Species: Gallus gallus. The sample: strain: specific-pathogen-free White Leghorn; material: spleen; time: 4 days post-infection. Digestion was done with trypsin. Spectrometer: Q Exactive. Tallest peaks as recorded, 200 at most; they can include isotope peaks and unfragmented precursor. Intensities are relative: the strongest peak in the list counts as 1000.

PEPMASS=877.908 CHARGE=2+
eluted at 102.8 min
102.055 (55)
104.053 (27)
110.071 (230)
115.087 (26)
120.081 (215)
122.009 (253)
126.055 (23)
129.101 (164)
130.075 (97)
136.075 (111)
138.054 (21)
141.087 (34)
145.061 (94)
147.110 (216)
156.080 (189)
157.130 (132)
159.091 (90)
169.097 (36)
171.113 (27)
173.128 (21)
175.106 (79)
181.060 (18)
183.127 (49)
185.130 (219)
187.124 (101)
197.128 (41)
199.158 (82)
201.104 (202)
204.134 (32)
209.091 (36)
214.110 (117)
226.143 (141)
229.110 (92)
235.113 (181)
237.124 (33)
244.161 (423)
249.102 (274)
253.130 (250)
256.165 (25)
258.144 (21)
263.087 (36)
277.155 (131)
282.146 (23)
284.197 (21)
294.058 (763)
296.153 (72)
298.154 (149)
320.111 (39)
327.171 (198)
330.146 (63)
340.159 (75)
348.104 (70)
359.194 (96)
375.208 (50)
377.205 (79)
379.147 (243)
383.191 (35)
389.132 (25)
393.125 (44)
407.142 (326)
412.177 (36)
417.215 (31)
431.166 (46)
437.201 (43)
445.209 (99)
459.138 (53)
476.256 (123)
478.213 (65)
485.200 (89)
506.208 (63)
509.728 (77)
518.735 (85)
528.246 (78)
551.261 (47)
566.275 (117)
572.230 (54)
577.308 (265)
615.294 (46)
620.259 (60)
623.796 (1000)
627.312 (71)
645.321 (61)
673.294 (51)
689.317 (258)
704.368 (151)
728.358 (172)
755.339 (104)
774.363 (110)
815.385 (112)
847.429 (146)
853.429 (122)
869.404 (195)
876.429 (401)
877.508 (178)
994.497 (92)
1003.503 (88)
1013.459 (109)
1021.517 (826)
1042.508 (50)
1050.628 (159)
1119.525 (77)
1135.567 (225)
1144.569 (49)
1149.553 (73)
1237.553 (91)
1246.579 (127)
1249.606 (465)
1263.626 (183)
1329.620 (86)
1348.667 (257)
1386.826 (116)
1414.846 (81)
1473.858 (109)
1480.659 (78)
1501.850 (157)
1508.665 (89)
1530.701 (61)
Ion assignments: immonium E = 102.055; immonium F = 120.081; y_1-H2O = 129.101; b_2 = 145.061; y_1 = 147.110; b_3 = 294.058; internal GC[Methylthio]I = 320.111; y_3-H2O = 359.194; y_3 = 377.205; a_4 = 379.147; b_4-H2O = 389.132; b_4 = 407.142; internal PAEF = 445.209; a_5 = 478.213; b_5 = 506.208; y_5 = 577.308; b_6 = 620.259; internal PAEFTV = 645.321; y_7 = 853.429; parent-NH3 2+ = 869.404; y_9-H2O = 1003.503; y_9 = 1021.517; y_10 = 1135.567; y_11 = 1249.606; y_12 = 1348.667
Proposed sequence: SGC[Methylthio]IVNNPAEFTVETK, 0.99
Mods: methylthio (MMTS) blocking on C3
Chemical formula: C74H119N19O26S2
Monoisotopic mass: 1753.8015 Da
Share of listed intensity explained: 33%
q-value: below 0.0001
Probably mixed in: RVFITDDFHDMMPK (2+), giving y_3 = 375.208; b_7 = 847.429; b_8 = 994.497; b_10 = 1246.579; b_12 = 1508.665